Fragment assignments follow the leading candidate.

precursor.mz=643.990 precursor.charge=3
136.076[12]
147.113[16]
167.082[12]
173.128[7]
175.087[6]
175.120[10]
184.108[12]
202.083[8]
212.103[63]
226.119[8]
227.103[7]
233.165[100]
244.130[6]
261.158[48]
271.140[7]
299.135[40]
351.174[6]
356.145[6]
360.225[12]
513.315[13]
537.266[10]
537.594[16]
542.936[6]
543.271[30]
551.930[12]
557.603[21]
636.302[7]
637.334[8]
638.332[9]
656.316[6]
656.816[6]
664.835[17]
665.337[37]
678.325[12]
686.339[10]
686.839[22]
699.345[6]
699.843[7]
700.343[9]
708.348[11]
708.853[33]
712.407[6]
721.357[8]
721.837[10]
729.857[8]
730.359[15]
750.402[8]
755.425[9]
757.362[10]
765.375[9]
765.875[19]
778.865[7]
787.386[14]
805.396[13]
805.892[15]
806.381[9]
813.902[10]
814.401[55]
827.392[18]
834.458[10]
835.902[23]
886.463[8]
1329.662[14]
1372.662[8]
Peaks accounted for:
ion	m/z
y1+ +K	147.113
y2+ +N	261.158
y3+ +V	360.225
y6+ +SHK	712.407
y11++	664.835
y12++ +S	708.348
y13++ +N	765.375
y14++ +P	813.902
y14+++	542.936
b6+	699.345
y2-NH3+	244.130
y9-NH3++	543.271
y11-NH3++	656.316
y12-NH3++	699.843
y14-NH3++	805.396
y11-NH3++ M+1	656.816
y12-NH3++ M+1	700.343
y14-NH3++ M+1	805.892
Possible identities:
1) [+43.0058]-IFPNSPEENFSHKVNK: 80%
2) none of these: 20%
Precursor neutral mass: 1928.948 Da

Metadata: The sample material stems from Burkholderia sp. H5.7(2011). The protease used was trypsin. Instrument used: Q Exactive.